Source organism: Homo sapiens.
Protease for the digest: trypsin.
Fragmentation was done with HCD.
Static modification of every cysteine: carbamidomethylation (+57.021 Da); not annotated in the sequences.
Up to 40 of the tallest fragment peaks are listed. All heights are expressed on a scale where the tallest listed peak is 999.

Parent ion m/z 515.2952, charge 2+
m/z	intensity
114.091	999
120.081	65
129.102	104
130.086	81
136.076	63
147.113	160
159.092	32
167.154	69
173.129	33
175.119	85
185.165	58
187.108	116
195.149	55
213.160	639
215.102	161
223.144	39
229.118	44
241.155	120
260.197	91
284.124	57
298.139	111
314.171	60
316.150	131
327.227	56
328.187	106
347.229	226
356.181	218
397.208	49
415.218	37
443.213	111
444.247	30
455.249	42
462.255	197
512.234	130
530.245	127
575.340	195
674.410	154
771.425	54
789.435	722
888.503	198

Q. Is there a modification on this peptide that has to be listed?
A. Yes. Reportable: acetylation on the N-terminus.

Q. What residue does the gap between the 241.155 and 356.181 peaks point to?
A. With a residue mass of 115.027, aspartate (D) matches the gap of 115.026.

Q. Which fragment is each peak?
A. 147.113 y1 +K | 260.197 y2 +I | 347.229 y3 +S | 462.255 y4 +D | 575.340 y5 +L | 674.410 y6 +V | 789.435 y7 +D | 888.503 y8 +V | 241.155 b2 +[Acetyl]-VV | 356.181 b3 +D | 455.249 b4 +V | 129.102 y1-H2O | 130.086 y1-NH3 | 444.247 y4-H2O | 771.425 y7-H2O | 223.144 b2-H2O | 114.091 a1 | 213.160 a2 | 328.187 a3 | 187.108 internal VD-CO | 215.102 internal VD | 229.118 internal LD | 298.139 internal LDS-H2O | 314.171 internal VDV | 316.150 internal LDS | 415.218 internal VLDS | 443.213 internal DVLD

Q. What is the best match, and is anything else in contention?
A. [Acetyl]-VVDVLDSIK
Confidence: 0.99
Other possibilities: none